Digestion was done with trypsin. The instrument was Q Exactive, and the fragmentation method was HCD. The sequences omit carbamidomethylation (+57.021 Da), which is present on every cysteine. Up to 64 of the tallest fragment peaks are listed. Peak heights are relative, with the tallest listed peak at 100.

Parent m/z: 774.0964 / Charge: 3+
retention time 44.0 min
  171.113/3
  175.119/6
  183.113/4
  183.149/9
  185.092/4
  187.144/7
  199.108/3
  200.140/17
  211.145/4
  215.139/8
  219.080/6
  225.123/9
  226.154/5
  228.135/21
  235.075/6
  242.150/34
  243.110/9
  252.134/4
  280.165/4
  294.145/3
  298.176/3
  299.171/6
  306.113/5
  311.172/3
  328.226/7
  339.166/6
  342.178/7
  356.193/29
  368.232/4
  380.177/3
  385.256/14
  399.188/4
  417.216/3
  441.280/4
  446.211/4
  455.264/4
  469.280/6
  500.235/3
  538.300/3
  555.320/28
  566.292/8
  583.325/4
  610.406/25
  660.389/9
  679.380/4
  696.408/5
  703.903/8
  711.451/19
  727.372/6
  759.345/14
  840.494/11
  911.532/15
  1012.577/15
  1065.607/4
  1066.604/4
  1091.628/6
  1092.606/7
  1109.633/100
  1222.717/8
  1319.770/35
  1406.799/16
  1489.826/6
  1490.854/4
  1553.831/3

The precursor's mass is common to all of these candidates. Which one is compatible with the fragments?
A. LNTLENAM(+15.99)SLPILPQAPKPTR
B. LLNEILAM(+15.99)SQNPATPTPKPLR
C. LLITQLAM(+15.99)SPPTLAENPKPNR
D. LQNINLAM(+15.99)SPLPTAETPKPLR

Best fit: D
b and y ions matched: 2 for A, 7 for B, 1 for C and 20 for D.

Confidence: 0.99
Fragment ions:
int. PT-CO 171.113
y1 175.119
int. PL-CO 183.149
int. SP 185.092
int. PT 199.108
int. NI-CO 200.140
int. PL 211.145
int. AM(+15.99) 219.080
b2-NH3 225.123
int. PK 226.154
int. NI 228.135
int. M(+15.99)S 235.075
b2 242.150
int. QN 243.110
int. SPL-H2O 280.165
int. SPL 298.176
int. NLA 299.171
int. AM(+15.99)S 306.113
b3-NH3 339.166
int. NIN 342.178
b3 356.193
y3-NH3 368.232
y3 385.256
int. PTAE 399.188
a4 441.280
int. NINL 455.264
b4 469.280
int. PTAET 500.235
y10++ 555.320
b5-NH3 566.292
b5 583.325
y5 610.406
y12++ 660.389
b6-NH3 679.380
b6 696.408
y13++ 703.903
y6 711.451
y7 840.494
y8 911.532
y9 1012.577
y10-H2O 1091.628
y10-NH3 1092.606
y10 1109.633
y11 1222.717
y12 1319.770
y13 1406.799
y14 1553.831